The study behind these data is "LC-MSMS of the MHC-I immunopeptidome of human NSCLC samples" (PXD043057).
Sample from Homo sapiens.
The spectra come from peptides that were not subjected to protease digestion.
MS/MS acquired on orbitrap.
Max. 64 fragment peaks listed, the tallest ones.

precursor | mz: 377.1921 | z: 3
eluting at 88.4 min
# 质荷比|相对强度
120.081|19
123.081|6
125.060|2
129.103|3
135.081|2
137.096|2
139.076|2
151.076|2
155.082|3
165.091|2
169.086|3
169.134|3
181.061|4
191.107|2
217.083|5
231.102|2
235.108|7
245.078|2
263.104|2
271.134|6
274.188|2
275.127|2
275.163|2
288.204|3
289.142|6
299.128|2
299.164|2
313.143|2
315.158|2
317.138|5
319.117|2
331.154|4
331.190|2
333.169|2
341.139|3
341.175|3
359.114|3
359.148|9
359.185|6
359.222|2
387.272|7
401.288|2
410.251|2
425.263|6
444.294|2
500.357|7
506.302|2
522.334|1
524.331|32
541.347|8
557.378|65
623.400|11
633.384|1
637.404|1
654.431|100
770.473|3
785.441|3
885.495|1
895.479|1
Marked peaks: 274.19 y_2 +RV | 387.27 y_3 +L | 524.33 y_4 +H | 623.40 y_5 +V | 770.47 y_6 +F | 885.50 y_7 +D | 245.08 b_2 +DE | 217.08 a_2 | 120.08 F immonium
Call: DEDFVHLRV
ID confidence: 0.99
Competing matches: -
Chemical formula: C50H76N14O16
Theoretical neutral mass: 1128.5564 Da
Species: Homo sapiens